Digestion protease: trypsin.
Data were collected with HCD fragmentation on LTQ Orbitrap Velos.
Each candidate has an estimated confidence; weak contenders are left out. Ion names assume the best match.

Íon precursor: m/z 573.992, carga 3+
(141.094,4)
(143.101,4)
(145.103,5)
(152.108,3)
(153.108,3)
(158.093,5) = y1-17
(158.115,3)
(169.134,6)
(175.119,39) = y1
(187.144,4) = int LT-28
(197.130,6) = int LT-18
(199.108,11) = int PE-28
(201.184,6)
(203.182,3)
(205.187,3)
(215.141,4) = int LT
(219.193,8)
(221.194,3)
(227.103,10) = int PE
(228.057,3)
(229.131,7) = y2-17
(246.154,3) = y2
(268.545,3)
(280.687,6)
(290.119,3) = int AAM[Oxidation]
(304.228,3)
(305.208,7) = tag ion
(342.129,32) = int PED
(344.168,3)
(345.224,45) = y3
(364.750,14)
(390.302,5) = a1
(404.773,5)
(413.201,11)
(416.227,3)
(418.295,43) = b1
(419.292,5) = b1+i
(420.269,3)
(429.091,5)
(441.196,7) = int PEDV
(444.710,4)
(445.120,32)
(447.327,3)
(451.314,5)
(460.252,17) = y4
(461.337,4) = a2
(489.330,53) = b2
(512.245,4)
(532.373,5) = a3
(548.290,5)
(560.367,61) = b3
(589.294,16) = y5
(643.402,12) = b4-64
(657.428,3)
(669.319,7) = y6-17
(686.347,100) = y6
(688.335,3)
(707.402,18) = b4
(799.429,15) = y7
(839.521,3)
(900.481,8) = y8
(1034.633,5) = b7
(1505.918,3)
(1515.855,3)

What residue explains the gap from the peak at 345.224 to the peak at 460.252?
Gap of 115.028 observed, consistent with residue mass 115.027 for aspartate (D).

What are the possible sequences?
[iTRAQ8plex]-LAAM[Oxidation]LTLPEDVAR
How sure: 99%
Alternatives: none close